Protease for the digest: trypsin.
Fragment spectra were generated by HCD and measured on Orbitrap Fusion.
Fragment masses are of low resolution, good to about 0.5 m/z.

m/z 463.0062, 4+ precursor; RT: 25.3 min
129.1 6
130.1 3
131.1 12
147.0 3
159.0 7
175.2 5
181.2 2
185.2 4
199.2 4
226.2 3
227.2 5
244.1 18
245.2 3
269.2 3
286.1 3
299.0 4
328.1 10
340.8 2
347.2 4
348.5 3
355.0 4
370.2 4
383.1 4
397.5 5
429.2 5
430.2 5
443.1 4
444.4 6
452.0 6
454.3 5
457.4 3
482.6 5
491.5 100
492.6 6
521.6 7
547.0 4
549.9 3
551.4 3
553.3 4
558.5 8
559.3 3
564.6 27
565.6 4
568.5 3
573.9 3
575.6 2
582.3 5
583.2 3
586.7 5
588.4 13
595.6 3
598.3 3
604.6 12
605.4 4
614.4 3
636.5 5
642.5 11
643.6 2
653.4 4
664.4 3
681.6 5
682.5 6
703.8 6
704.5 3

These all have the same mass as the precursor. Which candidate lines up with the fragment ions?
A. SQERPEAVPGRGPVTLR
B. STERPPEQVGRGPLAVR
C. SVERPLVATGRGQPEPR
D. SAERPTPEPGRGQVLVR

D
Matched fragment ions of the b and y series: 10 for A, 4 for B, 5 for C and 17 for D.

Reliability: high, 99%
Annotation:
131.1 → a(2)
175.2 → y(1)
244.1 → y(4)^2+
328.1 → y(9)^3+
444.4 → b(4)
491.5 → y(9)^2+
558.5 → y(15)-18^3+
564.6 → y(15)^3+
588.4 → y(16)^3+
604.6 → y(11)^2+
642.5 → b(6)
643.6 → b(6) isotope